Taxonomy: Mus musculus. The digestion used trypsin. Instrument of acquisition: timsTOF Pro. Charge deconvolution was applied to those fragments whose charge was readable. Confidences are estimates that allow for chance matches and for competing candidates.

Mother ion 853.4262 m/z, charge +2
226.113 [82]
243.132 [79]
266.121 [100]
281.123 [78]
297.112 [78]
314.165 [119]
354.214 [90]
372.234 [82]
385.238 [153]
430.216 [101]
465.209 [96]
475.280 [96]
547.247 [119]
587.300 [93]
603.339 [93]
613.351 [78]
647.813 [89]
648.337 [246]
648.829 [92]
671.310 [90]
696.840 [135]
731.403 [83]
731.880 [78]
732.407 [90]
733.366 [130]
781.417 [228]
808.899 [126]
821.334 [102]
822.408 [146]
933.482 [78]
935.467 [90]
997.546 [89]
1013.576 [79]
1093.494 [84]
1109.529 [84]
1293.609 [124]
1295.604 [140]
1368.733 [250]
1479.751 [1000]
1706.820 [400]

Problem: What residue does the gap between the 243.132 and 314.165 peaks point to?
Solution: The gap amounts to 71.033; the matching residue is alanine (A) at residue mass 71.037.

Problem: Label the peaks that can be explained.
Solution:
475.28	y4
603.34	y5
731.40	y6
933.48	y8
1093.49	y9
547.25	y9^2+
1293.61	y11
696.84	y12^2+
243.13	b2
314.17	b3
613.35	b6

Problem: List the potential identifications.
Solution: LEAVSLC[Carbamidomethyl]SDQQSQLK (confidence 99%)

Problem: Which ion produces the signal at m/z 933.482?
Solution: m/z 933.482 = y8; the last 8 residues (SDQQSQLK), charge 1+.